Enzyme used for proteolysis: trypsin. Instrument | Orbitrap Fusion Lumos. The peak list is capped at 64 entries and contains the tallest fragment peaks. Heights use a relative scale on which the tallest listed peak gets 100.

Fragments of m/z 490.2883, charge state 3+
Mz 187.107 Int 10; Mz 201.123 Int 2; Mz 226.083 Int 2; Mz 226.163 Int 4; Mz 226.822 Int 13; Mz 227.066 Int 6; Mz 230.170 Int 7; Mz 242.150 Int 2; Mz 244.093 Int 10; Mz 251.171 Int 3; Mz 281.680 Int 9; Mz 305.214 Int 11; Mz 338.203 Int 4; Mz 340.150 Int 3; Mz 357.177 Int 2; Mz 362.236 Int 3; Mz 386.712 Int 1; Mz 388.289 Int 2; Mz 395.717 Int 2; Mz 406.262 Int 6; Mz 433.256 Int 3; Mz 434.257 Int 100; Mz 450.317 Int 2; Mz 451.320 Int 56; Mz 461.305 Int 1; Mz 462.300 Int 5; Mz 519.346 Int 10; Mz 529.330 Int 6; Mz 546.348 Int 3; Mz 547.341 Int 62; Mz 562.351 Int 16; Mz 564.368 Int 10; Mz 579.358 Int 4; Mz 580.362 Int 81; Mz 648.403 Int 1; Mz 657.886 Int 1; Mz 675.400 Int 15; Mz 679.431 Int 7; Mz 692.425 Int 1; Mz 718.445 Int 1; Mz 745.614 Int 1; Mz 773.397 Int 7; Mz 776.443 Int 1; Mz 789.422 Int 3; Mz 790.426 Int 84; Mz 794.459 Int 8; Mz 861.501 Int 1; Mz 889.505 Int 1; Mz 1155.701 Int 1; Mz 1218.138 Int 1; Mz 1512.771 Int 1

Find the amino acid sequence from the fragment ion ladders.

The 3+ precursor at m/z 490.2883 corresponds to a neutral mass of 1467.843 Da.

y series from the C-terminal end, starting value H2O + H+ (19.018):
y1 451.320: +432.302 = K(+304.21)
y2 580.362: +129.042 = E
y3 679.431: +99.069 = V
y4 794.459: +115.028 = D
Going from the last y ion to the whole peptide (MH+): 674.39 = a gap that this step does not resolve

Beginning at a proton (1.007), read the b ions from the N-terminus:
b1 434.257: +433.250 = E with the terminal +304.21
b2 547.341: +113.084 = L/I
b3 675.400: +128.059 = Q
b4 790.426: +115.026 = D
What is left from the last b ion to MH+ less water: 660.41 = a gap that this step does not resolve

The matching sequence is (+304.21)-EIQDVEK(+304.21), which has a calculated mass of 1467.843 Da. The masses do not tell L from I, so that choice is not read from the ladders.

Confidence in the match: firm
Fragment ions:
- y1+, 451.320
- y1++, 226.163
- y2+, 580.362
- y3+, 679.431
- y4+, 794.459
- b1+, 434.257
- b2+, 547.341
- b3+, 675.400
- b4+, 790.426
- y2-H2O+, 562.351
- y2-H2O++, 281.680
- y4-H2O+, 776.443
- b2-H2O+, 529.330
- b4-NH3+, 773.397
- a1+, 406.262
- a2+, 519.346
- int(IQ), 242.150
- int(QD), 244.093
- int(IQD), 357.177
- cleaved tag, 305.214